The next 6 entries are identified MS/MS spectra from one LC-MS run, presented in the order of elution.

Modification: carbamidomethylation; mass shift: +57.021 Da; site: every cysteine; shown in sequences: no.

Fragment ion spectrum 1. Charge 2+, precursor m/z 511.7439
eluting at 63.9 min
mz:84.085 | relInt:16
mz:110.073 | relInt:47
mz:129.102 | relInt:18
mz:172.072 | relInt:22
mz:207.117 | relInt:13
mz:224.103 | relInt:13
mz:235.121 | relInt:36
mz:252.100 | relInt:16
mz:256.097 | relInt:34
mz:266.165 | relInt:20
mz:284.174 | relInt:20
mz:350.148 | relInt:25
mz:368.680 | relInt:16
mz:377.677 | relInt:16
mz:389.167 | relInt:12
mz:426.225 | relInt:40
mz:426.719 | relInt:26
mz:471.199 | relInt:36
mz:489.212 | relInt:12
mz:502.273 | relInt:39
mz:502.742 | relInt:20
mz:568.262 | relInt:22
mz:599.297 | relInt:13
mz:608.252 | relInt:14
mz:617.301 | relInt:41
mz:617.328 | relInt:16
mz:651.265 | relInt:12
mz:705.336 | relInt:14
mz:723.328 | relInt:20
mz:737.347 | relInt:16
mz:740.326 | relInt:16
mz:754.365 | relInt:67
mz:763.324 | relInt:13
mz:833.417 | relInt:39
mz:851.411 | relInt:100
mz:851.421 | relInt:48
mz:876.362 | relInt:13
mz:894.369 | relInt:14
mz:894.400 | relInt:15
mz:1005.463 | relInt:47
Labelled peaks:
m/z 284.174: y2
m/z 502.273: y4
m/z 617.301: y5
m/z 754.365: y6
m/z 377.677: y6 2+
m/z 851.411: y7
m/z 172.072: b2
m/z 876.362: b8
m/z 129.102: y1-H2O
m/z 599.297: y5-H2O
m/z 737.347: y6-NH3
m/z 368.680: y6-H2O 2+
m/z 833.417: y7-H2O
m/z 252.100: b3-NH3
m/z 502.742: prec-H2O 2+
m/z 471.199: int. HDFA
m/z 110.073: imm(H)
Likeliest peptide: GNPHDFAHK [99%]

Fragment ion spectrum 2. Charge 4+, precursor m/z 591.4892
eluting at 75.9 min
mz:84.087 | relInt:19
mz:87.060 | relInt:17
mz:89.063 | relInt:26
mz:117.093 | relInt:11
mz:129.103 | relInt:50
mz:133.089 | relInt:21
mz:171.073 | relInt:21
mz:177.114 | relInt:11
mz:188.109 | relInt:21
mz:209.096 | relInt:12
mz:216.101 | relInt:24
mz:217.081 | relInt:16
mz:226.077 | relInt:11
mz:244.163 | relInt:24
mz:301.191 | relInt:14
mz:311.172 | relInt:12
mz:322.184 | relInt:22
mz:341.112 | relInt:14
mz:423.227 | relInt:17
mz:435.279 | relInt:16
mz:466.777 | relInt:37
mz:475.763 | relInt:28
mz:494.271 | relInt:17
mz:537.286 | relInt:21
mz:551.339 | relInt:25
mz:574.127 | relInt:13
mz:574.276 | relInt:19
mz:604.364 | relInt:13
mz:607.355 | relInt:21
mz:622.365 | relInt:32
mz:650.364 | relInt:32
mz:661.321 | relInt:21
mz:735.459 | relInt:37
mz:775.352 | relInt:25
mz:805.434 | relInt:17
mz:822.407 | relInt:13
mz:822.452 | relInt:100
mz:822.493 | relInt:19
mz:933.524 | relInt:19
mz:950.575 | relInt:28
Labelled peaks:
m/z 244.163: y2
m/z 574.276: y5
m/z 661.321: y6
m/z 775.352: y7
m/z 217.081: b2
Likeliest peptide: TDNNHYENNENNENSSENPK [90%]

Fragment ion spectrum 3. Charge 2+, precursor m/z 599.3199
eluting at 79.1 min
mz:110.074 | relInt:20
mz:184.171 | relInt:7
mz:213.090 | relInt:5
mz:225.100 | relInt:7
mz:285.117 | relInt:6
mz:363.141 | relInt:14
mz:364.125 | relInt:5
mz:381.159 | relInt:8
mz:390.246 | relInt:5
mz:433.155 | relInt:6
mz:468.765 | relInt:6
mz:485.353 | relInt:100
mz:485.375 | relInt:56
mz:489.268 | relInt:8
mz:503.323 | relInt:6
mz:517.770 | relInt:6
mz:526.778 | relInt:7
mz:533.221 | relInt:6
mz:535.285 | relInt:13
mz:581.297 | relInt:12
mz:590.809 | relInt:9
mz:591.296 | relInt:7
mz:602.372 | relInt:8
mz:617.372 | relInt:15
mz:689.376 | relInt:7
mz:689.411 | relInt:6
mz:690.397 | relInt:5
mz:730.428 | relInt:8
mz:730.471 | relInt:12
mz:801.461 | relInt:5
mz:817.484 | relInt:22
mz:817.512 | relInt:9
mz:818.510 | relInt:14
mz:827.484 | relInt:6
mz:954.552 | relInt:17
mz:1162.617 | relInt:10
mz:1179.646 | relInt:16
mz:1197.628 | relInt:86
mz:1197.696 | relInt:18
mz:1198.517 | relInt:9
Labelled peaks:
m/z 390.246: y3
m/z 503.323: y4
m/z 617.372: y5
m/z 730.471: y6
m/z 817.484: y7
m/z 954.552: y8
m/z 381.159: b3
m/z 468.765: y8-H2O 2+
m/z 363.141: b3-H2O
m/z 364.125: b3-NH3
m/z 590.809: prec-NH3 2+
m/z 1197.628: prec
m/z 110.074: imm(H)
Likeliest peptide: ENHSINISRK [99%]

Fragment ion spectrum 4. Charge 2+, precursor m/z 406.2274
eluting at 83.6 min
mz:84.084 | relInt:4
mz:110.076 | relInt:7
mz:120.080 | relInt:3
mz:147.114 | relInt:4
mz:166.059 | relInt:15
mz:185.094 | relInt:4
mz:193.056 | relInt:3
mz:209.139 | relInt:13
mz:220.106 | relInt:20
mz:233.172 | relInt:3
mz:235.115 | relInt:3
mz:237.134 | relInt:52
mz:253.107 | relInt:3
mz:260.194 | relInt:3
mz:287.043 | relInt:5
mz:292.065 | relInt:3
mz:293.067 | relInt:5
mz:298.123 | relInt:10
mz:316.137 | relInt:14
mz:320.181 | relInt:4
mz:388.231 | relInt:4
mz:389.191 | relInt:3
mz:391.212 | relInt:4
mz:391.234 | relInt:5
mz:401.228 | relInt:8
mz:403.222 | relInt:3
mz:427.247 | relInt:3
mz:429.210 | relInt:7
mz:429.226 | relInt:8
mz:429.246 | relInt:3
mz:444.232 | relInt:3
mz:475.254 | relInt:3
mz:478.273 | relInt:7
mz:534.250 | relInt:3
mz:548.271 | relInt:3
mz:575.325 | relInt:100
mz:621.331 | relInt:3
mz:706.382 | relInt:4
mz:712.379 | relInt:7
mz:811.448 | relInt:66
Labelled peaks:
m/z 147.114: y1
m/z 260.194: y2
m/z 391.234: y3
m/z 478.273: y4
m/z 575.325: y5
m/z 712.379: y6
m/z 237.134: b2
m/z 534.250: b5-H2O
m/z 209.139: a2
m/z 811.448: prec
Likeliest peptide: VHPSMIK [99%]

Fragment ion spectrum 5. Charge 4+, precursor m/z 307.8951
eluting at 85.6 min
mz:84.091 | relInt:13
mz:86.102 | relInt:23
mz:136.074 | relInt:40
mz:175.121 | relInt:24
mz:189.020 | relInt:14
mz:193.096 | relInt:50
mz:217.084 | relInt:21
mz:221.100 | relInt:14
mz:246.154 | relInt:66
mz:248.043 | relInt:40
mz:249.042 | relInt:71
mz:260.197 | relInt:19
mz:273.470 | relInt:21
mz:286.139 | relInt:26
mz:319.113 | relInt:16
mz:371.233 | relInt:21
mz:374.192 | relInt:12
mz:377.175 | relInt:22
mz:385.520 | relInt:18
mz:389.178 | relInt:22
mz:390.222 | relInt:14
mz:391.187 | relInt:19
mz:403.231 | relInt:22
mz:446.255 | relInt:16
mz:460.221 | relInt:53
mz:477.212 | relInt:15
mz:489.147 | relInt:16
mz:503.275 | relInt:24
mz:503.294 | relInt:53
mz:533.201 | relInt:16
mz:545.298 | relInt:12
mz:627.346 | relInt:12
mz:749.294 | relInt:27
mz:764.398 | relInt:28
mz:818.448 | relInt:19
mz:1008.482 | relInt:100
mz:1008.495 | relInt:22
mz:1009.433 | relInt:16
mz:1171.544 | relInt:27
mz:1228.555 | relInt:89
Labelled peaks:
m/z 260.197: y2
m/z 627.346: y5
m/z 764.398: y6
m/z 1008.482: y8
m/z 1171.544: y9
m/z 391.187: y9 3+
m/z 371.233: y3-H2O
m/z 374.192: y6-NH3 2+
m/z 193.096: a2
m/z 1228.555: prec
m/z 136.074: imm(Y)
Likeliest peptide: GYDEHTHELK [90%]

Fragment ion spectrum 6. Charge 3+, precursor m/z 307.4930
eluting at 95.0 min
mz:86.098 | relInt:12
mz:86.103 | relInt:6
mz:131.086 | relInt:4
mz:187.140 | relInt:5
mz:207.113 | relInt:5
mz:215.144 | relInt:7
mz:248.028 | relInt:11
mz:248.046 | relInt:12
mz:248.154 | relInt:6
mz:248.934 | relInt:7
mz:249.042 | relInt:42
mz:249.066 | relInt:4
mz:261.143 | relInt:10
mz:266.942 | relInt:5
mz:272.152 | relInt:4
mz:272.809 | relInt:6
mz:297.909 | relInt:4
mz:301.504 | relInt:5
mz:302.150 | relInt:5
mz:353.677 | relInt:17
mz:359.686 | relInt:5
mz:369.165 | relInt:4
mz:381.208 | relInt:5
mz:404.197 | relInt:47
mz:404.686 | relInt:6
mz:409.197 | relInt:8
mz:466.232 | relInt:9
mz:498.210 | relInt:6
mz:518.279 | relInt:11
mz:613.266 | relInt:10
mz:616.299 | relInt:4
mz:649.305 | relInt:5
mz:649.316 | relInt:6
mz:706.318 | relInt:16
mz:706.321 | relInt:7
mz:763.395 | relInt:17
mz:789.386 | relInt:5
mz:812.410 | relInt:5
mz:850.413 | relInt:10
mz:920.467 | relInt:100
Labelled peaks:
m/z 381.208: y3
m/z 518.279: y4
m/z 649.316: y5
m/z 706.321: y6
m/z 353.677: y6 2+
m/z 404.197: y7 2+
m/z 215.144: b2
m/z 789.386: y7-H2O
m/z 920.467: prec
m/z 86.098: imm(L/I)
Likeliest peptide: LTGMHAYK [98%]

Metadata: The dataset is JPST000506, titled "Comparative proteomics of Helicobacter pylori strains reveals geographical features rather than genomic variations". Proteins were digested with trypsin.